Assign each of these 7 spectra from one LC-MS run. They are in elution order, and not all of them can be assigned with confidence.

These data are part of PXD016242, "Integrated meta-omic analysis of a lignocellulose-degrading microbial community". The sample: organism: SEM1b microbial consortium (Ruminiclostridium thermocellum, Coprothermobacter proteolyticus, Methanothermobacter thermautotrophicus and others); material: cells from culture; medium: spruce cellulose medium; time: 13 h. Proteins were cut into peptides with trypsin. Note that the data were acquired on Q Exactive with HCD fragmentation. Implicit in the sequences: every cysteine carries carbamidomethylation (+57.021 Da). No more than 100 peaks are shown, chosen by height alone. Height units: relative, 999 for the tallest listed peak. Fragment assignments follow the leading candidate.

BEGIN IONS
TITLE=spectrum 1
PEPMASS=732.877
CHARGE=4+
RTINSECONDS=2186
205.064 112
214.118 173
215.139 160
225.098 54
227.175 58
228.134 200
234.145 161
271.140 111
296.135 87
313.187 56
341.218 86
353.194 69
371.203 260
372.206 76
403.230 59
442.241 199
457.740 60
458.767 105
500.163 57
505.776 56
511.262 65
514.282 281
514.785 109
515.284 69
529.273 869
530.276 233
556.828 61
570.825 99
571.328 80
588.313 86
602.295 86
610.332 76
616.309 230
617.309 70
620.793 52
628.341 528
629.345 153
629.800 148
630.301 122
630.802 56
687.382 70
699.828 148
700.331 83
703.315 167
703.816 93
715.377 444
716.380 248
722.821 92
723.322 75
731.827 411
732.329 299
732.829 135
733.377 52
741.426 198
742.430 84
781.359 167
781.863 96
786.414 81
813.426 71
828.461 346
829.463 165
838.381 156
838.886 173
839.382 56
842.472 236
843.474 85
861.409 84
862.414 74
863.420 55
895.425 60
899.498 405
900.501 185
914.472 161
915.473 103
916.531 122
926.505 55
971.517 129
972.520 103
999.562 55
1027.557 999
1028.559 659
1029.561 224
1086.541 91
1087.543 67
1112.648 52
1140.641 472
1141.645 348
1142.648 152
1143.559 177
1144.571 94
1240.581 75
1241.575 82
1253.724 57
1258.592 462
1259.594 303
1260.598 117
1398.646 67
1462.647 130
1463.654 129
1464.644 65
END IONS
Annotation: [(234.145, "y_2"), (371.203, "y_3"), (442.241, "y_4"), (529.273, "y_5"), (628.341, "y_6"), (741.426, "y_7"), (842.472, "y_8"), (971.517, "y_9"), (1086.541, "y_10"), (1143.559, "y_11"), (1258.592, "y_12"), (629.800, "y_12^2"), (703.315, "y_13^2"), (1462.647, "y_14"), (781.359, "y_15^2"), (838.381, "y_16^2"), (215.139, "b_2"), (616.309, "b_5"), (715.377, "b_6"), (828.461, "b_7"), (899.498, "b_8"), (1027.557, "b_9"), (514.282, "b_9^2"), (1140.641, "b_10"), (570.825, "b_10^2"), (1253.724, "b_11"), (353.194, "y_3-H2O"), (511.262, "y_5-H2O"), (610.332, "y_6-H2O"), (1240.581, "y_12-H2O"), (1241.575, "y_12-NH3"), (620.793, "y_12-H2O^2"), (1398.646, "y_14-CH4SO"), (722.821, "y_14-H2O^2"), (588.313, "a_5"), (687.382, "a_6"), (999.562, "a_9"), (1112.648, "a_10"), (205.064, "internal GM(+15.99)"), (214.118, "internal NV"), (225.098, "internal HS"), (227.175, "internal II"), (228.134, "internal IN"), (271.140, "internal NVG"), (296.135, "internal SAH"), (313.187, "internal IAQ"), (341.218, "internal IIN"), (372.206, "y_3 M+1"), (514.785, "b_9^2 M+1"), (515.284, "b_9^2 M+2"), (530.276, "y_5 M+1"), (571.328, "b_10^2 M+1"), (617.309, "b_5 M+1"), (629.345, "y_6 M+1"), (630.301, "y_12^2 M+1"), (630.802, "y_12^2 M+2"), (703.816, "y_13^2 M+1"), (716.380, "b_6 M+1"), (723.322, "y_14-H2O^2 M+1"), (742.430, "y_7 M+1"), (781.863, "y_15^2 M+1"), (829.463, "b_7 M+1"), (838.886, "y_16^2 M+1"), (839.382, "y_16^2 M+2"), (843.474, "y_8 M+1"), (900.501, "b_8 M+1"), (972.520, "y_9 M+1"), (1028.559, "b_9 M+1"), (1029.561, "b_9 M+2"), (1087.543, "y_10 M+1"), (1141.645, "b_10 M+1"), (1142.648, "b_10 M+2"), (1144.571, "y_11 M+1"), (1259.594, "y_12 M+1"), (1260.598, "y_12 M+2"), (1463.654, "y_14 M+1")]
Putative peptide: ITTYHVIAQIINVGM(+15.99)N(+0.98)GDETLVSAHSK
Confidence: 99%

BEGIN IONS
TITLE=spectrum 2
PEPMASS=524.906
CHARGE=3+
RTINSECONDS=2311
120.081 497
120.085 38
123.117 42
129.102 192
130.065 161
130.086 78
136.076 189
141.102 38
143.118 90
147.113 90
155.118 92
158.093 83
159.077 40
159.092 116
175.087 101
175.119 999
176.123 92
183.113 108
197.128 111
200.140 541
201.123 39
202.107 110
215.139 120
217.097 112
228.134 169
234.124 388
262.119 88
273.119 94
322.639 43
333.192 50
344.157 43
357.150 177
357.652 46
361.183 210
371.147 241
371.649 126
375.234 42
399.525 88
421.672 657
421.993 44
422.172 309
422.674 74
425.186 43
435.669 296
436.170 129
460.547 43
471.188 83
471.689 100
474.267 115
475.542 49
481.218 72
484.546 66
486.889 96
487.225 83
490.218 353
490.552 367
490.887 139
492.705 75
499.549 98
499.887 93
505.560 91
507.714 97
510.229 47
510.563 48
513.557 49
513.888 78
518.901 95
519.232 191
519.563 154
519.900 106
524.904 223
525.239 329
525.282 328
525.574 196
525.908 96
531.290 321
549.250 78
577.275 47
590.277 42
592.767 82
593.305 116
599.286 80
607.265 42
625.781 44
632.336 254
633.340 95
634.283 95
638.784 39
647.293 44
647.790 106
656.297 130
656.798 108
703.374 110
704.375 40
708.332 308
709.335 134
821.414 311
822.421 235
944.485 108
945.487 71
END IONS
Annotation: [(175.119, "y_1"), (361.183, "y_3"), (474.267, "y_4"), (531.290, "y_5"), (632.336, "y_6"), (703.374, "y_7"), (492.705, "y_9^2"), (549.250, "y_10^2"), (399.525, "y_11^3"), (656.297, "y_12^2"), (486.889, "y_13^3"), (262.119, "b_2"), (158.093, "y_1-NH3"), (273.119, "y_2-NH3"), (344.157, "y_3-NH3"), (647.293, "y_12-H2O^2"), (234.124, "a_2"), (518.901, "p-H2O^3"), (519.232, "p-NH3^3"), (524.904, "p^3"), (120.081, "F immonium"), (176.123, "y_1 M+1"), (487.225, "y_13^3 M+1"), (519.563, "p-NH3^3 M+1"), (519.900, "p-NH3^3 M+2"), (525.239, "p^3 M+1"), (525.574, "p^3 M+2"), (525.908, "p^3 M+3"), (633.340, "y_6 M+1"), (656.798, "y_12^2 M+1"), (704.375, "y_7 M+1")]
Putative peptide: NFDVLNEATGLADR, carrying a calcium ion in place of two protons (+37.947 Da) at an undetermined site
Confidence: 90%

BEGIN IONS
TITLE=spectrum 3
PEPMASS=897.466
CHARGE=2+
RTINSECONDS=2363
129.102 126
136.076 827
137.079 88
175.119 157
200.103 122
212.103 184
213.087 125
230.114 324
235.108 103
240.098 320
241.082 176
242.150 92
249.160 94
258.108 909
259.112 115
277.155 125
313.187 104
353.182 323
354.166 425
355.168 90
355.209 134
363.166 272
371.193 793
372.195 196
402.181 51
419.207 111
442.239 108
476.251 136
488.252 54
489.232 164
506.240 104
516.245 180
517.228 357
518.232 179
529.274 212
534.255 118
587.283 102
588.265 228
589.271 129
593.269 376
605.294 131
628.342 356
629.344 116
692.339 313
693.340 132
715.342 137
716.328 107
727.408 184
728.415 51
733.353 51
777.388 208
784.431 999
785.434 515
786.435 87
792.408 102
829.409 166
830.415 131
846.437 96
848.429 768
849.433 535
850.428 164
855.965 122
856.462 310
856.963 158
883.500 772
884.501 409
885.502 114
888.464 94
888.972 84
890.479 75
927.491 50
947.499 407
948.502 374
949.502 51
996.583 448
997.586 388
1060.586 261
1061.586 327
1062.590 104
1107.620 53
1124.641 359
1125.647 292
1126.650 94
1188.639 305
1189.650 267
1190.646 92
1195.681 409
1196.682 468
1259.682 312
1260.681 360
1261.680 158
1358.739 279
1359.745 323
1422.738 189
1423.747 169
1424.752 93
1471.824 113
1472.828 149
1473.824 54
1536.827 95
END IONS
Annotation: [(175.119, "y_1"), (419.207, "y_3"), (506.240, "y_4"), (593.269, "y_5"), (692.339, "y_6"), (848.429, "y_8"), (947.499, "y_9"), (1060.586, "y_10"), (1188.639, "y_11"), (1259.682, "y_12"), (1422.738, "y_13"), (258.108, "b_2"), (371.193, "b_3"), (534.255, "b_4"), (605.294, "b_5"), (733.353, "b_6"), (846.437, "b_7"), (355.209, "y_3-CH4SO"), (402.181, "y_3-NH3"), (442.239, "y_4-CH4SO"), (529.274, "y_5-CH4SO"), (628.342, "y_6-CH4SO"), (727.408, "y_7-CH4SO"), (784.431, "y_8-CH4SO"), (883.500, "y_9-CH4SO"), (996.583, "y_10-CH4SO"), (1124.641, "y_11-CH4SO"), (1195.681, "y_12-CH4SO"), (1358.739, "y_13-CH4SO"), (1471.824, "y_14-CH4SO"), (240.098, "b_2-H2O"), (241.082, "b_2-NH3"), (353.182, "b_3-H2O"), (354.166, "b_3-NH3"), (516.245, "b_4-H2O"), (517.228, "b_4-NH3"), (587.283, "b_5-H2O"), (588.265, "b_5-NH3"), (715.342, "b_6-H2O"), (716.328, "b_6-NH3"), (829.409, "b_7-NH3"), (927.491, "b_8-H2O"), (230.114, "a_2"), (200.103, "internal AQ"), (235.108, "internal YA"), (242.150, "internal QL"), (249.160, "internal LY-CO"), (277.155, "internal LY"), (313.187, "internal AQL"), (363.166, "internal YAQ"), (476.251, "internal LYAQ"), (136.076, "Y immonium"), (137.079, "Y immonium M+1"), (259.112, "b_2 M+1"), (355.168, "b_3-NH3 M+1"), (372.195, "b_3 M+1"), (518.232, "b_4-NH3 M+1"), (589.271, "b_5-NH3 M+1"), (629.344, "y_6-CH4SO M+1"), (693.340, "y_6 M+1"), (728.415, "y_7-CH4SO M+1"), (785.434, "y_8-CH4SO M+1"), (786.435, "y_8-CH4SO M+2"), (830.415, "b_7-NH3 M+1"), (849.433, "y_8 M+1"), (884.501, "y_9-CH4SO M+1"), (885.502, "y_9-CH4SO M+2"), (948.502, "y_9 M+1"), (949.502, "y_9 M+2"), (997.586, "y_10-CH4SO M+1"), (1061.586, "y_10 M+1"), (1062.590, "y_10 M+2"), (1125.647, "y_11-CH4SO M+1"), (1126.650, "y_11-CH4SO M+2"), (1189.650, "y_11 M+1"), (1190.646, "y_11 M+2"), (1196.682, "y_12-CH4SO M+1"), (1260.681, "y_12 M+1"), (1261.680, "y_12 M+2"), (1359.745, "y_13-CH4SO M+1"), (1423.747, "y_13 M+1"), (1424.752, "y_13 M+2"), (1472.828, "y_14-CH4SO M+1"), (1473.824, "y_14-CH4SO M+2")]
Putative peptide: QELYAQLVGVVSSPM(+15.99)R selected as M+1
Confidence: 95%

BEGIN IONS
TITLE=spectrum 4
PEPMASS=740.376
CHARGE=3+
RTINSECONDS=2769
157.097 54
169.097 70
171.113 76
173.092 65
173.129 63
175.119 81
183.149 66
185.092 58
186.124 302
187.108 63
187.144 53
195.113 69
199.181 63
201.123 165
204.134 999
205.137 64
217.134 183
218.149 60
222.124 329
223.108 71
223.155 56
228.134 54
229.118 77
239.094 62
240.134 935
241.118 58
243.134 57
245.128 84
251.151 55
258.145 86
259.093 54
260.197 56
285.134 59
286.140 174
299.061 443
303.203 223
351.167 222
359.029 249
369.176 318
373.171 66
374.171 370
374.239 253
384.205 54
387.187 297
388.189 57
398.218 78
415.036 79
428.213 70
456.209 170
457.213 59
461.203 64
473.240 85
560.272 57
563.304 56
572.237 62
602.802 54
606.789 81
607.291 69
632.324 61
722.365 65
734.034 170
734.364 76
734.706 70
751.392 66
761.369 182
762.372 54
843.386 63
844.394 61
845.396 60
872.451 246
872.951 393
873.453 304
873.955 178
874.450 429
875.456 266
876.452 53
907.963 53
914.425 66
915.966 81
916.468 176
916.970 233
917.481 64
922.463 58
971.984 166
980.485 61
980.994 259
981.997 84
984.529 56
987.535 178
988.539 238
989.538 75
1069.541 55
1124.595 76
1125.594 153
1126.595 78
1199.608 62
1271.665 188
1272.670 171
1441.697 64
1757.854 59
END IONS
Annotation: [(204.134, "y_2"), (303.203, "y_3"), (374.239, "y_4"), (632.324, "y_6"), (761.369, "y_7"), (874.450, "y_8"), (987.535, "y_9"), (1124.595, "y_10"), (1271.665, "y_11"), (872.451, "y_15^2"), (915.966, "y_16^2"), (980.485, "y_17^2"), (258.145, "b_2"), (387.187, "b_3"), (286.140, "b_5^2"), (186.124, "y_2-H2O"), (187.108, "y_2-NH3"), (971.984, "y_17-NH3^2"), (240.134, "b_2-H2O"), (241.118, "b_2-NH3"), (369.176, "b_3-H2O"), (185.092, "b_3-H2O^2"), (456.209, "b_4-H2O"), (606.789, "b_10-H2O^2"), (734.034, "p-NH3^3"), (157.097, "internal VG"), (171.113, "internal AV"), (201.123, "internal EV-CO"), (217.134, "internal PF-CO"), (223.155, "internal HI-CO"), (228.134, "internal AVG"), (229.118, "internal EV"), (243.134, "internal IE"), (245.128, "internal PF"), (251.151, "internal HI"), (259.093, "internal EE"), (285.134, "internal FH"), (374.171, "internal PFE"), (384.205, "internal VFH"), (398.218, "internal FHI"), (461.203, "internal ESPF"), (473.240, "internal PFEV"), (205.137, "y_2 M+1"), (388.189, "b_3 M+1"), (457.213, "b_4-H2O M+1"), (607.291, "b_10-H2O^2 M+1"), (734.364, "p-NH3^3 M+1"), (762.372, "y_7 M+1"), (872.951, "y_15^2 M+1"), (873.453, "y_15^2 M+2"), (873.955, "y_15^2 M+3"), (875.456, "y_8 M+1"), (876.452, "y_8 M+2"), (916.468, "y_16^2 M+1"), (916.970, "y_16^2 M+2"), (980.994, "y_17^2 M+1"), (988.539, "y_9 M+1"), (989.538, "y_9 M+2"), (1125.594, "y_10 M+1"), (1126.595, "y_10 M+2"), (1272.670, "y_11 M+1")]
Putative peptide: EKESPFEVFHIIEEEAVGK selected as M+2
Confidence: 99%

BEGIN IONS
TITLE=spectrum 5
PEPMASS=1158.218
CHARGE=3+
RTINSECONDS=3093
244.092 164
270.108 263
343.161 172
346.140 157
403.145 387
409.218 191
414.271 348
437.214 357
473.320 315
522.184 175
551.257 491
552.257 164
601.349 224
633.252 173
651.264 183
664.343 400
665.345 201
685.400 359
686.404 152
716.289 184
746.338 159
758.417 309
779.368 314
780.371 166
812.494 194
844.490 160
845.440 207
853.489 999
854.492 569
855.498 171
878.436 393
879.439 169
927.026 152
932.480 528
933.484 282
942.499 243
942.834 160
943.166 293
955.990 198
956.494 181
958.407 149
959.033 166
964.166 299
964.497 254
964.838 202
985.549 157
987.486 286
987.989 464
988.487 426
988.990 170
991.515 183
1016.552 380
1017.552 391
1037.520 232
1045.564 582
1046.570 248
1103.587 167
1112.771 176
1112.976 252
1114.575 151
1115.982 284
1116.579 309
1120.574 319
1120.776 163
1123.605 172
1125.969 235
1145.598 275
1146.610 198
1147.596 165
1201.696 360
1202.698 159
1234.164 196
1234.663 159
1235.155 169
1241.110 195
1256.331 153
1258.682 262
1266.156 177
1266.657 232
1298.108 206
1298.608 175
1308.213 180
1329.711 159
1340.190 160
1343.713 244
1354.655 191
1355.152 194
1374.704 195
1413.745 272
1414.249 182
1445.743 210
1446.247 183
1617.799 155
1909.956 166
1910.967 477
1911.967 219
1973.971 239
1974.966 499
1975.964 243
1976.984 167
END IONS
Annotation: [(473.320, "y_4"), (685.400, "y_6"), (853.489, "y_8"), (1016.552, "y_9"), (1145.598, "y_10"), (1258.682, "y_11"), (1617.799, "y_14"), (1974.966, "y_17"), (987.989, "y_17^2"), (1037.520, "y_18^2"), (1298.108, "y_22^2"), (1354.655, "y_23^2"), (403.145, "b_4"), (651.264, "b_6"), (1910.967, "y_17-CH4SO"), (270.108, "b_3-H2O"), (633.252, "b_6-H2O"), (746.338, "b_7-H2O"), (343.161, "internal QDV"), (522.184, "internal DYQD"), (686.404, "y_6 M+1"), (854.492, "y_8 M+1"), (855.498, "y_8 M+2"), (988.487, "y_17^2 M+1"), (988.990, "y_17^2 M+2"), (1017.552, "y_9 M+1"), (1146.610, "y_10 M+1"), (1298.608, "y_22^2 M+1"), (1355.152, "y_23^2 M+1"), (1911.967, "y_17-CH4SO M+1"), (1975.964, "y_17 M+1"), (1976.984, "y_17 M+2")]
Putative peptide: DTADFTLLDYQDVPLM(+15.99)N(+0.98)EDIEYPAPDAVKR selected as M+1
Confidence: 90%

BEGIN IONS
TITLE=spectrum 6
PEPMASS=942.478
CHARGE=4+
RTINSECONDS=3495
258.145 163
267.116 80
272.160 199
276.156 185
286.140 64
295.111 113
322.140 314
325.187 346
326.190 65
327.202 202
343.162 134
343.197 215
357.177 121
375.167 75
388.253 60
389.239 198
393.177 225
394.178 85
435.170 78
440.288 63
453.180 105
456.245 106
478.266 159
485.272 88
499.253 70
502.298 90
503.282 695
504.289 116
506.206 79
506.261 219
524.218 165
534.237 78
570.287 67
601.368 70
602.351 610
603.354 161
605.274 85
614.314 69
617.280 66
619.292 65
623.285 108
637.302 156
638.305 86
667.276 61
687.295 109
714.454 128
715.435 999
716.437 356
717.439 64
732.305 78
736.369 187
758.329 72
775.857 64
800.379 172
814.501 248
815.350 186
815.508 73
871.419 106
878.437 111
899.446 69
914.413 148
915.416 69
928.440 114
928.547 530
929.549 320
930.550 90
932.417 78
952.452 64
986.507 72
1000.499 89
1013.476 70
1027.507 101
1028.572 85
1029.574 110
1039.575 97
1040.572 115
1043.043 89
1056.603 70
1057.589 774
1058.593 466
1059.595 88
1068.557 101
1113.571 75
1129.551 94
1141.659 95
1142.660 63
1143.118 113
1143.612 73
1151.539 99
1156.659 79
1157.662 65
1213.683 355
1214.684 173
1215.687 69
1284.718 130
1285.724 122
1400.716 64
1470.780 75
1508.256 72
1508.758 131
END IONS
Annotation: no ion series assigned
Putative peptide: not identified

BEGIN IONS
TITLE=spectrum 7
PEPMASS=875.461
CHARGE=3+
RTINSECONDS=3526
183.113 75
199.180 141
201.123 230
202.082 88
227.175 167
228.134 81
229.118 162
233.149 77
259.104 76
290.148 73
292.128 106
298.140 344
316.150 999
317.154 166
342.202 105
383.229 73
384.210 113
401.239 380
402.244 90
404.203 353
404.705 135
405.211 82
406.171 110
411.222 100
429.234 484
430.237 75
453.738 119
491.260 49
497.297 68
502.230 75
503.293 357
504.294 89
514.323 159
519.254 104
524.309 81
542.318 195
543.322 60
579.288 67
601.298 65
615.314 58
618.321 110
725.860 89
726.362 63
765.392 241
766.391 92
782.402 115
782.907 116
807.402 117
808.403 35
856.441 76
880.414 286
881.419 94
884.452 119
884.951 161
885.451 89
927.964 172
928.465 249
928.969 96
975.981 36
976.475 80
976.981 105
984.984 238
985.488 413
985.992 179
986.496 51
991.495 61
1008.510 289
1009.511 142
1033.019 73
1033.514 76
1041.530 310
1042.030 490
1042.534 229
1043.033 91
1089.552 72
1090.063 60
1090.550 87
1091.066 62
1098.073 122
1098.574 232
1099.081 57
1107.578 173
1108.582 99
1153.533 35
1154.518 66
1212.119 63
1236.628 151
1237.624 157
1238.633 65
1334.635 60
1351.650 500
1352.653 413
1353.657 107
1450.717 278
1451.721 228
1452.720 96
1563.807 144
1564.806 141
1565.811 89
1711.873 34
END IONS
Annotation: [(503.293, "y_4"), (618.321, "y_5"), (765.392, "y_6"), (880.414, "y_7"), (1008.510, "y_8"), (1107.578, "y_9"), (1236.628, "y_10"), (1351.650, "y_11"), (1450.717, "y_12"), (725.860, "y_12^2"), (1563.807, "y_13"), (782.402, "y_13^2"), (884.452, "y_15^2"), (927.964, "y_16^2"), (984.984, "y_17^2"), (1041.530, "y_18^2"), (1098.073, "y_19^2"), (1212.119, "y_21^2"), (201.123, "b_2"), (316.150, "b_3"), (429.234, "b_4"), (542.318, "b_5"), (601.298, "y_5-NH3"), (1090.550, "y_9-NH3"), (975.981, "y_17-H2O^2"), (976.475, "y_17-NH3^2"), (1033.019, "y_18-NH3^2"), (183.113, "b_2-H2O"), (298.140, "b_3-H2O"), (411.222, "b_4-H2O"), (524.309, "b_5-H2O"), (401.239, "a_4"), (514.323, "a_5"), (199.180, "internal LL-CO"), (202.082, "internal NS"), (227.175, "internal LL"), (228.134, "internal LN"), (229.118, "internal DL"), (259.104, "internal NSG"), (292.128, "internal SGF"), (342.202, "internal DLL"), (405.211, "internal SGFL"), (406.171, "internal NSGF"), (317.154, "b_3 M+1"), (402.244, "a_4 M+1"), (430.237, "b_4 M+1"), (504.294, "y_4 M+1"), (543.322, "b_5 M+1"), (726.362, "y_12^2 M+1"), (766.391, "y_6 M+1"), (782.907, "y_13^2 M+1"), (881.419, "y_7 M+1"), (884.951, "y_15^2 M+1"), (885.451, "y_15^2 M+2"), (928.465, "y_16^2 M+1"), (928.969, "y_16^2 M+2"), (976.981, "y_17-NH3^2 M+1"), (985.488, "y_17^2 M+1"), (985.992, "y_17^2 M+2"), (986.496, "y_17^2 M+3"), (1009.511, "y_8 M+1"), (1033.514, "y_18-NH3^2 M+1"), (1042.030, "y_18^2 M+1"), (1042.534, "y_18^2 M+2"), (1043.033, "y_18^2 M+3"), (1098.574, "y_19^2 M+1"), (1099.081, "y_19^2 M+2"), (1108.582, "y_9 M+1"), (1237.624, "y_10 M+1"), (1238.633, "y_10 M+2"), (1352.653, "y_11 M+1"), (1353.657, "y_11 M+2"), (1451.721, "y_12 M+1"), (1452.720, "y_12 M+2"), (1564.806, "y_13 M+1"), (1565.811, "y_13 M+2")]
Putative peptide: LSDLLLNSGFLVDEVKDFDTLNR selected as M+1
Confidence: 98%